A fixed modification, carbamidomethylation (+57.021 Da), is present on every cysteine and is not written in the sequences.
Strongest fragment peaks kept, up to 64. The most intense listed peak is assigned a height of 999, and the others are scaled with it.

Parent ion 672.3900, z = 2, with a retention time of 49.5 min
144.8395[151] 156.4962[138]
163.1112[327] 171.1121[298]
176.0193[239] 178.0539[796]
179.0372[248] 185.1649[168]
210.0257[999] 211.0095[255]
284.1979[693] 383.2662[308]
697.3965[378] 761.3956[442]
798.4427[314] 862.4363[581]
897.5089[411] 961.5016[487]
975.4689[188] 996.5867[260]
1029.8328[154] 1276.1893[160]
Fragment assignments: 761.3956: y(6) | 862.4363: y(7) | 961.5016: y(8) | 171.1121: b(2) | 284.1979: b(3) | 383.2662: b(4) | 697.3965: y(6)-CH4SO | 798.4427: y(7)-CH4SO | 897.5089: y(8)-CH4SO | 996.5867: y(9)-CH4SO
Ranked matches:
  GLLVVTPQLM(+15.99)TR [fairly high, 90%]
Modified residues: oxidation on M10
Elemental formula: C59H106N16O17S
Calculated monoisotopic mass: 1342.7643 Da
Precursor error: +0.9 ppm
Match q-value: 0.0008
Precursor neutral mass: 1342.765 Da
Residues whose order the peaks leave open: G1-L2, P7-R12

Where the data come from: Proteolysis was carried out with trypsin. These are HCD spectra acquired on Q Exactive.